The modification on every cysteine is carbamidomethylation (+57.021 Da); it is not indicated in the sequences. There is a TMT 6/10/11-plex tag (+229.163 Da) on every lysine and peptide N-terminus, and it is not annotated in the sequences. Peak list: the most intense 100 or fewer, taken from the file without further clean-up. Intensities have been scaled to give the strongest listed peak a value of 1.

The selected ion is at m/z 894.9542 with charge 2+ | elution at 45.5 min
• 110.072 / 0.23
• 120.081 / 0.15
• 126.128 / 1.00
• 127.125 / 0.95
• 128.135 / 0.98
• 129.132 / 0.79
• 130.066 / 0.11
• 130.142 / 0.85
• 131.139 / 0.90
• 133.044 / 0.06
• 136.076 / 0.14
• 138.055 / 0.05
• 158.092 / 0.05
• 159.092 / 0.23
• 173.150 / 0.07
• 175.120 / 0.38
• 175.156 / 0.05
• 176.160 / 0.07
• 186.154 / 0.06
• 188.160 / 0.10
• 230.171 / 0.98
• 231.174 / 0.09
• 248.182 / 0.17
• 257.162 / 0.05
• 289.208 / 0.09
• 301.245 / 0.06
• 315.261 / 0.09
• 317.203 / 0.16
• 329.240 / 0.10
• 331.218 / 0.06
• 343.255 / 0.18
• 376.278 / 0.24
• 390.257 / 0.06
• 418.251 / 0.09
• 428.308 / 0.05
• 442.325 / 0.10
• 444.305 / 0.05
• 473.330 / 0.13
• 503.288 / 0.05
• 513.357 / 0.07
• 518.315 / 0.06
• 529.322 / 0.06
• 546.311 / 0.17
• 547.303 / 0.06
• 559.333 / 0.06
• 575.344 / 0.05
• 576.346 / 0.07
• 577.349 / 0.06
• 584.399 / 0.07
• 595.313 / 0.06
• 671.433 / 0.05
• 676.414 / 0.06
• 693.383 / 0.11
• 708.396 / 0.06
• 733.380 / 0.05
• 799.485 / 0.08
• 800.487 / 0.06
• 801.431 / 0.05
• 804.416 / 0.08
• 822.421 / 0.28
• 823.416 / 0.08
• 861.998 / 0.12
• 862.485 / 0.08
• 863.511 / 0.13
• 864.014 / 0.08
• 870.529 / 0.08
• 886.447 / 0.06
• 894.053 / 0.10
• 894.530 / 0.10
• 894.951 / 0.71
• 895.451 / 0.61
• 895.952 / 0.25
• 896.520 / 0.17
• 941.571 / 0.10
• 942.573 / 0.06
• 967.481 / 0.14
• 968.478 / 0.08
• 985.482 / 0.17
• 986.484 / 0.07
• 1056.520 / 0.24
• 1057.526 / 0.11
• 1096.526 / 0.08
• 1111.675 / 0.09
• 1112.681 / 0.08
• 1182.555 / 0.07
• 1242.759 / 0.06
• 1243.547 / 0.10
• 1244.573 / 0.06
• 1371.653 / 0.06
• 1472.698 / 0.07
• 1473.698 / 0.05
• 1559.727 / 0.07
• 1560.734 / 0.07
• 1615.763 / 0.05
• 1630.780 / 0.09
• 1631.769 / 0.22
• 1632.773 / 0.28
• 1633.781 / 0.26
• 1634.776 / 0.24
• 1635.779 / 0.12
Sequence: STQFEYAWCLVR
Estimated confidence: confident, 99%
Molecular formula: C79[13C]4H122N19[15N]O22S; Precursor error: +3.9 ppm; Intensity explained: 66%; Cleavages seen: 9 of 11; Order taken from the database: C9-V11
Ions assigned: 175.120 is y1, 547.303 is y4, 733.380 is y5, 804.416 is y6, 967.481 is y7, 1096.526 is y8, 1371.653 is y10, 1472.698 is y11, 317.203 is b1, 418.251 is b2, 546.311 is b3, 693.383 is b4, 822.421 is b5, 985.482 is b6, 1056.520 is b7, 158.092 is y1-NH3, 257.162 is y2-NH3, 289.208 is a1, 390.257 is a2, 518.315 is a3, 886.447 is precursor-NH3(2+), 894.951 is precursor(2+), 120.081 is imm. F, 133.044 is imm. C(cam), 136.076 is imm. Y, 159.092 is imm. W, 230.171 is cleaved tag, 126.128 is tag reporter, 127.125 is tag reporter, 128.135 is tag reporter, 129.132 is tag reporter, 130.142 is tag reporter, 131.139 is tag reporter, 231.174 is cleaved tag M+1, 895.451 is precursor(2+) M+1, 895.952 is precursor(2+) M+2, 968.478 is y7 M+1, 986.484 is b6 M+1, 1057.526 is b7 M+1, 1473.698 is y11 M+1

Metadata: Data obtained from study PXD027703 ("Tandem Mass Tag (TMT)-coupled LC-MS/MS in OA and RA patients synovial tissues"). The sample is from Homo sapiens. Experimental condition: run type: fraction series; material: synovial tissue; mixed groups: rheumatoid arthritis pools and osteoarthritis pools; extract: high pH reversed-phase peptide fraction. Digestion of the proteins employed trypsin. Spectra were acquired by HCD fragmentation; the instrument was Q Exactive.